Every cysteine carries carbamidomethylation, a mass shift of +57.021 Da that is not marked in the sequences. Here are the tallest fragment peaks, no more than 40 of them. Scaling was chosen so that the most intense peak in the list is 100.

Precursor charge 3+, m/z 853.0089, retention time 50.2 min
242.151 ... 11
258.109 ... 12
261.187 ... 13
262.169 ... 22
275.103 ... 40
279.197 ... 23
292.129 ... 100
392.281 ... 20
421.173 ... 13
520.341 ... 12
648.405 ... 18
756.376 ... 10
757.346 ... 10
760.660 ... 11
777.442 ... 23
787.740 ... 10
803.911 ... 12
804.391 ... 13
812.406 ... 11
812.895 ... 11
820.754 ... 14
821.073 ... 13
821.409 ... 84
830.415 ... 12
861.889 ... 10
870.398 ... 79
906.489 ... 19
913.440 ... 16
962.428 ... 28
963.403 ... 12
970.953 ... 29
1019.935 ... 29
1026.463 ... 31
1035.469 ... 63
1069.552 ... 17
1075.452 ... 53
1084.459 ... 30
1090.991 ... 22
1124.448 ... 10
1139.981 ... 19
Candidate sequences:
  YQEDS(ph)DPER(+6)S(ph)DYEEQQLQK(+4), 99%
Mods: phosphorylation on S5, a heavy SILAC label on R9, phosphorylation on S10 and a SILAC label on K19 | Precursor error: +2.8 ppm | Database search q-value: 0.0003 | Precursor neutral mass: 2556.005 Da | Order not fixed by the main ion series: Y1-Q2, D4-D6, P7-E8, R9-D11, Q18-K19
Marked peaks:
b2+ 292.129
y13-H3PO4++ 821.409
y13++ 870.398
b2-NH3+ 275.103
y17-H3PO4++ 1084.459
y16-H3PO4++ 1019.935
y15-H3PO4++ 962.428
y6+ 777.442
y2+ 279.197
y2-NH3+ 262.169
y3+ 392.281
y7+ 906.489
y5+ 648.405
y8+ 1069.552
y2-H2O+ 261.187
b3+ 421.173
int. QE 258.109
y4+ 520.341
int. QL 242.151
y17-H2O++ 1124.448
y11++ 757.346
y13-NH3++ 861.889

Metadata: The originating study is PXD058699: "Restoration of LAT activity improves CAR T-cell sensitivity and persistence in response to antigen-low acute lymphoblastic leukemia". Source organism: Homo sapiens. Conditions of this sample: strain: Jurkat (CD22BBz CAR clone) co-incubated with NALM6; material: cells; time: 15 min co-incubation; extract: phosphopeptides (TiO2 and Fe-NTA enrichment); fraction: high pH fraction 5. The peptides come from proteins digested with trypsin. Acquired on Q Exactive HF-X with HCD.